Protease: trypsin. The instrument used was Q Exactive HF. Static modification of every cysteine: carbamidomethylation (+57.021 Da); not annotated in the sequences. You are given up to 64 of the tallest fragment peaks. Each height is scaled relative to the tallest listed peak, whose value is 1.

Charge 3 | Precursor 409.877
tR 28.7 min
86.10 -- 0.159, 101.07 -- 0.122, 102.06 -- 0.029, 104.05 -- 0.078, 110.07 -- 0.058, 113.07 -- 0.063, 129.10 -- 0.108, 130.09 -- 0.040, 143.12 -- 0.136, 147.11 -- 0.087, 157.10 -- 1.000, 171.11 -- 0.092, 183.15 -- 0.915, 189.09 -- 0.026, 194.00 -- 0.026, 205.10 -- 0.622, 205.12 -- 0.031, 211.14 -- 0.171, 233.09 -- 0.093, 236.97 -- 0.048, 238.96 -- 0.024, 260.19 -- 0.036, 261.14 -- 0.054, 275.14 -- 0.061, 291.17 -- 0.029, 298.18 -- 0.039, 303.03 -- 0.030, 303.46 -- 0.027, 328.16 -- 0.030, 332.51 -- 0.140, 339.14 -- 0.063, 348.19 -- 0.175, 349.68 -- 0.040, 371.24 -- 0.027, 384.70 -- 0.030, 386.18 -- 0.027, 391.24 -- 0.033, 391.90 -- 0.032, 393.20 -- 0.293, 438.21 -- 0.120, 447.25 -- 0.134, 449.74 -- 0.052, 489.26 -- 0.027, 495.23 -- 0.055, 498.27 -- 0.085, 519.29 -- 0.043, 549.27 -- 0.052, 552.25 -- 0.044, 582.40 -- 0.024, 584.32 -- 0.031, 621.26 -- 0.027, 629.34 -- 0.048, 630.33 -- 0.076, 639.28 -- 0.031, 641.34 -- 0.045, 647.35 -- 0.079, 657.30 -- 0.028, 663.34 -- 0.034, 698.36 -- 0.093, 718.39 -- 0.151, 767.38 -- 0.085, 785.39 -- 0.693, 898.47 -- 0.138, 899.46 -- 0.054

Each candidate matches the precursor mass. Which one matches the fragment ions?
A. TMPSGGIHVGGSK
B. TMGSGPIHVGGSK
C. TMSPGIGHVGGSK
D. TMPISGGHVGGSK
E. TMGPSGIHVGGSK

D, that is, TMPISGGHVGGSK. b and y ions that find a matching peak: 9 for A, 7 for B, 8 for C, 14 for D and 7 for E.

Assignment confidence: confident, 99%
Annotation: L/I immonium at 86.10; M immonium at 104.05; H immonium at 110.07; y1-18 at 129.10; y1-17 at 130.09; y1 at 147.11; internal VG at 157.10; internal PI-28 at 183.15; a2 at 205.10; internal PI at 211.14; b2 at 233.09; y3 at 291.17; internal PIS at 298.18; y11^3 at 332.51; internal SGGH at 339.14; y4 at 348.19; y8^2 at 349.68; y9^2 at 393.20; y5 at 447.25; y10^2 at 449.74; y11-18^2 at 489.26; y11^2 at 498.27; internal PISGGH at 549.27; y6 at 584.32; y7 at 641.34; y8 at 698.36; y9-18 at 767.38; y9 at 785.39; y10 at 898.47